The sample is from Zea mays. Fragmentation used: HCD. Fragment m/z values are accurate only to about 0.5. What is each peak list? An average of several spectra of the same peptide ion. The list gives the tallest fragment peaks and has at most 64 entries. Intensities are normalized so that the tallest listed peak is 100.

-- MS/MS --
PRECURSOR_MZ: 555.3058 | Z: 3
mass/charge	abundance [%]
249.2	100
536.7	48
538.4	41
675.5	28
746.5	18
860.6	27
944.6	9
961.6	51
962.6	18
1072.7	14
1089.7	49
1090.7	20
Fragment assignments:
249.2,a2
538.4,y4
675.5,y5
746.5,y6
860.6,y7
944.6,y8-NH3
961.6,y8
962.6,y8+i
1072.7,y9-NH3
1089.7,y9
1090.7,y9+i
What it could be: {"YLNAIQTNAHHLIR": 0.90}
Molecular formula: C74H118N24O20
Calculated mass: 1662.8954 Da
Bonds covered: 6 of 13
Residues whose order the peaks leave open: Y1-I5, H11-R14